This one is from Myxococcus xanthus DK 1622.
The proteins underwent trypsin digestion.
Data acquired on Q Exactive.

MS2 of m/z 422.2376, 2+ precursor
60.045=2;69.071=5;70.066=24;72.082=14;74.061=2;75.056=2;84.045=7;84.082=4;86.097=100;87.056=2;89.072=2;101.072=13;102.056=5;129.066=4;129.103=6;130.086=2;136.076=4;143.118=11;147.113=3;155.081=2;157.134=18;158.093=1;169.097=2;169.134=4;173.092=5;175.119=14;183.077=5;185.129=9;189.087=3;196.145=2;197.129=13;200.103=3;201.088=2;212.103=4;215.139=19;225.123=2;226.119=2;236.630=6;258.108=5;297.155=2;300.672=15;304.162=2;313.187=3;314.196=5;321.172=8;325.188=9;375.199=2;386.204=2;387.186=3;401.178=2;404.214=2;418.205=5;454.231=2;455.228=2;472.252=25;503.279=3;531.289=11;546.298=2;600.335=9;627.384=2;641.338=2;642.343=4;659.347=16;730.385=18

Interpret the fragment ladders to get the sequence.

Precursor m/z = 422.2376, charge = 2+, neutral mass = 842.461 Da.

y series, C-terminal end first, starting from the mass of water plus a proton (19.018):
y1 175.119: +156.101 = R
y2 304.162: +129.043 = E
y3 418.205: +114.043 = N
y4 531.289: +113.084 = L/I
y5 659.347: +128.058 = Q
y6 730.385: +71.038 = A
Last y ion to MH+: 113.08 = L/I

Stepping through the b ions from the N-terminus, beginning from a proton (1.007):
b2 185.129: +184.122 = possibly A + L/I
b3 313.187: +128.058 = Q

So the match is IAQLNER, and its mass works out to 842.461 Da. The steps do not tell L from I, so the letters chosen there are not shown by the ladders.

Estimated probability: 99%
Fragment matches: 175.119 -> y1; 304.162 -> y2; 418.205 -> y3; 531.289 -> y4; 659.347 -> y5; 730.385 -> y6; 185.129 -> b2; 313.187 -> b3; 158.093 -> y1-NH3; 401.178 -> y3-NH3; 641.338 -> y5-H2O; 321.172 -> y5-H2O++; 157.134 -> a2; 200.103 -> internal-AQ; 84.045 -> Imm-E-H2O; 86.097 -> Imm-L/I; 87.056 -> Imm-N; 101.072 -> Imm-Q; 102.056 -> Imm-E